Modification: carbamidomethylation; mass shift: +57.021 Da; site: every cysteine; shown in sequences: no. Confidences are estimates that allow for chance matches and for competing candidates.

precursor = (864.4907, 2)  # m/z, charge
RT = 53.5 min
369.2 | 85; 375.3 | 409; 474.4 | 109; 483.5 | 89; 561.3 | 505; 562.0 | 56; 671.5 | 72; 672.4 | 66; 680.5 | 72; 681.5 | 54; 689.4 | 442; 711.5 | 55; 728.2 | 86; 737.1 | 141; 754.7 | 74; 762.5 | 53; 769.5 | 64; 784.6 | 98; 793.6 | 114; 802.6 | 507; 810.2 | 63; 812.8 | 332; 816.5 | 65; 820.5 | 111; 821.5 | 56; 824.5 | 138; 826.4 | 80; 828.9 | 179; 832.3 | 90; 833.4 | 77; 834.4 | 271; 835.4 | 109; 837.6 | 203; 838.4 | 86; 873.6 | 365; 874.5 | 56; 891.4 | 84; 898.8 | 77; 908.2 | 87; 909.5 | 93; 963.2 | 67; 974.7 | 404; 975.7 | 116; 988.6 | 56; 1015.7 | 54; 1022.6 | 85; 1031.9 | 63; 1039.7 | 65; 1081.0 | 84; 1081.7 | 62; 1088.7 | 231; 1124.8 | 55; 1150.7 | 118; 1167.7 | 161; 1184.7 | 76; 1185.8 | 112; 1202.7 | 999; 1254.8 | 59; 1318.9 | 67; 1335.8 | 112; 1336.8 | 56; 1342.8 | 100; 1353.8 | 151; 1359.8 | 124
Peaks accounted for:
  375.3 y3
  474.4 y4
  561.3 y5
  689.4 y6
  802.6 y7
  873.6 y8
  974.7 y9
  1088.7 y10
  1202.7 y11
  1359.8 y12
  680.5 y12++
  737.1 y13++
  793.6 y14++
  369.2 b4
  1039.7 b10
  1167.7 b11
  1254.8 b12
  1353.8 b13
  1184.7 y11-H2O
  1185.8 y11-NH3
  1342.8 y12-NH3
  837.6 b8-H2O
  909.5 b9-NH3
  1022.6 b10-NH3
  1150.7 b11-NH3
  1335.8 b13-H2O
  784.6 y14-H2O++ or y7-H2O
  838.4 b8-H2O M+1
  874.5 y8 M+1
  975.7 y9 M+1
ID: AALLR(cit)NNTALQSVSLR
Posterior probability: 0.90
PTMs: citrullination on R5
Molecular formula: C73H130N24O24
Backbone bonds with an ion: 12 of 15
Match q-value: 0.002

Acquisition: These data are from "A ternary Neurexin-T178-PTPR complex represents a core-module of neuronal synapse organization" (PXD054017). Organisms in this study: Mus musculus and Rattus norvegicus. Experimental condition: material: brain membrane fraction; genotype: NRX3 knockout; treatment: affinity purification with anti-NRX3; method: Orbitrap Elite, CID top10. Protease: trypsin. Tandem mass spectra were obtained by CID. Fragments were measured at unit resolution, so match them within 0.5 m/z.